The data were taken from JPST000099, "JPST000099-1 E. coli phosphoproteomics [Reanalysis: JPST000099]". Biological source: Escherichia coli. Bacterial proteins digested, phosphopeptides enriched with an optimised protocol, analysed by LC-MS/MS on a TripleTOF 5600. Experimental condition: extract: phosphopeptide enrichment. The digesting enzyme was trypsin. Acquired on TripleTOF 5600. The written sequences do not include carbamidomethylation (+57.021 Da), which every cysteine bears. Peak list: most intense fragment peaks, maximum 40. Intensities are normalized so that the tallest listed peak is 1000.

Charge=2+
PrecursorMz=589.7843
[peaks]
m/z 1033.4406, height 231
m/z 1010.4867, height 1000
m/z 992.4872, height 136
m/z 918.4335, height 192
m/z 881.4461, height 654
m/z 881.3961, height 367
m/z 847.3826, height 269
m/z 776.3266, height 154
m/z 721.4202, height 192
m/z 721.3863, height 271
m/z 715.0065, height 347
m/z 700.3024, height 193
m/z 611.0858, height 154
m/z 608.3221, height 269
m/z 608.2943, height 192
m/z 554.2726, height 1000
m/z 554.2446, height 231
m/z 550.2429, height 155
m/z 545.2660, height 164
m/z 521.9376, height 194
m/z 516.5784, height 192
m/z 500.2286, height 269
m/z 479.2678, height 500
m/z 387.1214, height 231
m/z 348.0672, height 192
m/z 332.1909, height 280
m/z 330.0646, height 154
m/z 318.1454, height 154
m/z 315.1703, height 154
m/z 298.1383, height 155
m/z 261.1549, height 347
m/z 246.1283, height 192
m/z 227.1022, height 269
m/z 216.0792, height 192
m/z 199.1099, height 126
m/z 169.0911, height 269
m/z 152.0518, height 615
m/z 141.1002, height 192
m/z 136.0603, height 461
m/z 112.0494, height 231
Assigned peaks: a2 (141.1002), y2 (261.1549), b3 (298.1383), y3-NH3 (315.1703), y3 (332.1909), y4 (479.2678), y5 (608.2943), b6 (700.3024), y6 (721.3863), int(PECIEF) (776.3266)
What it could be:
1. APECIEFANK (prob. 99%)
Chemical formula: C51H79N13O17S
Monoisotopic mass: 1177.5438 Da
Precursor error: +8.7 ppm
Share of listed intensity explained: 21%
Bonds covered: 6 of 9
Protein match: 3,4-dihydroxy-2-butanone 4-phosphate synthase (ribB, P0A7J1)
Position in protein: 185-194
Residues the ladder does not order: A1-E3, N9-K10